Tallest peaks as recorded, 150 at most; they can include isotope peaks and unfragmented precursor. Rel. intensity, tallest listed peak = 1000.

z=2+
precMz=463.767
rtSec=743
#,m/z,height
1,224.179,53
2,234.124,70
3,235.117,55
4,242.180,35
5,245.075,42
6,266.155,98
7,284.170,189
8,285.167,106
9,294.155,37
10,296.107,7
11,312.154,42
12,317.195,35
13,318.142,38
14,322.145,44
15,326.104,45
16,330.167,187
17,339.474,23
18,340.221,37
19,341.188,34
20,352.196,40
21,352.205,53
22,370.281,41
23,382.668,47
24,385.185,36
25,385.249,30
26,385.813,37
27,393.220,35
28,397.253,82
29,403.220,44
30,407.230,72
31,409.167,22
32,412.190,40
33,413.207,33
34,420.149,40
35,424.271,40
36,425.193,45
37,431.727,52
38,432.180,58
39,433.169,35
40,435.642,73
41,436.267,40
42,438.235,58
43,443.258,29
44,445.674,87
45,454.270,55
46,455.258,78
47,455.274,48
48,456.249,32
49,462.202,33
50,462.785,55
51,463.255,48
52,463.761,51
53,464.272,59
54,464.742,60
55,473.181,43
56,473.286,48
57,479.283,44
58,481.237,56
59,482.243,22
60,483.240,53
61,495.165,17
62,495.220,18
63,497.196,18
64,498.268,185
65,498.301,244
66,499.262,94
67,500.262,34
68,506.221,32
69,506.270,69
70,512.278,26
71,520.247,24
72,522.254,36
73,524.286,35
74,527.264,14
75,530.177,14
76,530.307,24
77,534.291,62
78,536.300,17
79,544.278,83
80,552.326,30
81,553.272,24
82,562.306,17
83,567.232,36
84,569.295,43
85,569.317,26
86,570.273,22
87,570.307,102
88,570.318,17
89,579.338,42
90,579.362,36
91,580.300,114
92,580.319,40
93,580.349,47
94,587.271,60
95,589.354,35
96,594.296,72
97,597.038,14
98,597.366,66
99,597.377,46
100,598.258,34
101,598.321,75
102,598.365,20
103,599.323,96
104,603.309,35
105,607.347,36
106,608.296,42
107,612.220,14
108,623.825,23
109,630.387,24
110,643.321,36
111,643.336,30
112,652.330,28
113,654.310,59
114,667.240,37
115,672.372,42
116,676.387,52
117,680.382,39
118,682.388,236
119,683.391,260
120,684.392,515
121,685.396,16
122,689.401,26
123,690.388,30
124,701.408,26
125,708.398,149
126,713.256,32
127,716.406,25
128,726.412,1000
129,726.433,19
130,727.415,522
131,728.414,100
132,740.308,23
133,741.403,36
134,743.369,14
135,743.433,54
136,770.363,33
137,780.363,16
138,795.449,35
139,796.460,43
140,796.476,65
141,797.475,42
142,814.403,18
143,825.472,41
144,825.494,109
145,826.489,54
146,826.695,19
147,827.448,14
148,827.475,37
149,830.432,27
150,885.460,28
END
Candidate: TVEVTLHK (99%)
Modifications: none; Formula: C41H71N11O13; Calculated mass: 925.5233 Da; Backbone bonds with an ion: 6 of 7; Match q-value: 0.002; From protein: Glutamate receptor-interacting protein 1 (GRIP1, Q9Y3R0); Location: 150-157; Organism: Homo sapiens; Neutral mass: 925.519 Da; Order taken from the database: H7-K8
Peaks accounted for:
y2	284.170
y3	397.253
y4	498.301
y5	597.377
y6	726.412
y7	825.472
b3	330.167
y5-H2O	579.362
y5-NH3	580.349
y6-H2O	708.398
b3-H2O	312.154
precursor-NH3^2+	455.258
internal TLH	352.196
y6 isotope	727.415
y6 2nd isotope	728.414

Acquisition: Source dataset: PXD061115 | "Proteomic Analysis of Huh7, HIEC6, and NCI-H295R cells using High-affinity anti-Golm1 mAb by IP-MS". Biological source: Homo sapiens. Sample details: strain: NCI-H295R; treatment: control IgG pull-down; extract: immunoprecipitation. Proteolysis was carried out with trypsin. These spectra were measured on Bruker Daltonics timsTOF series.